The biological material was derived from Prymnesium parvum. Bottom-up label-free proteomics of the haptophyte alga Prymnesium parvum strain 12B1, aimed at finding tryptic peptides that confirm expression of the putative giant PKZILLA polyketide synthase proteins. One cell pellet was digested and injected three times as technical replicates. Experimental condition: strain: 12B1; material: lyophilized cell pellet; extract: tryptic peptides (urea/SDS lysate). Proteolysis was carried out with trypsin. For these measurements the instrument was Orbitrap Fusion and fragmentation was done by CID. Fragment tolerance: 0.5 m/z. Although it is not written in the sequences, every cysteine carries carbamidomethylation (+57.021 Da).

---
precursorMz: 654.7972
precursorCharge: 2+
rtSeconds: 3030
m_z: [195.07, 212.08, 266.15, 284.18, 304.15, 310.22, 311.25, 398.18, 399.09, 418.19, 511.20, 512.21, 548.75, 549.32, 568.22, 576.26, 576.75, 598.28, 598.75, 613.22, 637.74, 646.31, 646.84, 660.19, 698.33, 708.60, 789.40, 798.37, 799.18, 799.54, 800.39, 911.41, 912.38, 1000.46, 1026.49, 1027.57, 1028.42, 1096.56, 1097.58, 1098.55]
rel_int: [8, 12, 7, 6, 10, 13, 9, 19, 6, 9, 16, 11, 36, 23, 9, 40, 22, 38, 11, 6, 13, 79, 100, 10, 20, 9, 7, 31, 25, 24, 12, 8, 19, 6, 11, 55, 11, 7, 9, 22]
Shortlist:
1. NPADITEEEYK, 0.99
Modified residues: none | Formula: C56H85N13O23 | Precursor mass error: -6.3 ppm | Protein's organism: Prymnesium parvum | Observed mass: 1307.580 Da
Fragment ions: 310.22 is y2, 568.22 is y4, 798.37 is y6, 911.41 is y7, 1026.49 is y8, 1097.58 is y9, 549.32 is y9²⁺, 212.08 is b2, 398.18 is b4, 511.20 is b5, 195.07 is b2-NH3, 266.15 is b3-NH3, 399.09 is b4 iso1